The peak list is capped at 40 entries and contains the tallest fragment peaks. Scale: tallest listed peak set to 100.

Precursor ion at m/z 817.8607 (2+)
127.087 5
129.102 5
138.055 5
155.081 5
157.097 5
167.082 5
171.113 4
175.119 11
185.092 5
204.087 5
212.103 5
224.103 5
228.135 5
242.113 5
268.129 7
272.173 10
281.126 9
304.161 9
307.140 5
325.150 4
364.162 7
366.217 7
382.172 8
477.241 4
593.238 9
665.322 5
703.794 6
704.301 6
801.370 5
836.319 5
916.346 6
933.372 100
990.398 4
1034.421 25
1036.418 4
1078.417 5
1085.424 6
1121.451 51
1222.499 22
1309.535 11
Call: LWEKEDNC(+71.04)AGGGER (prob. 0.35)
Observed mass: 1633.707 Da
Peaks accounted for: y1 = 175.119, a2 = 272.173, y2 = 304.161, b6 = 801.370, y10 = 1078.417

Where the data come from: Sample source (organism): Dreissena rostriformis bugensis. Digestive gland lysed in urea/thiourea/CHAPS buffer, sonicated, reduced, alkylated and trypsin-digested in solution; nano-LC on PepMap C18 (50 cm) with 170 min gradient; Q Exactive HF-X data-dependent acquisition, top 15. Sample details: material: digestive gland. The digestion used trypsin. Recorded on Q Exactive HF-X.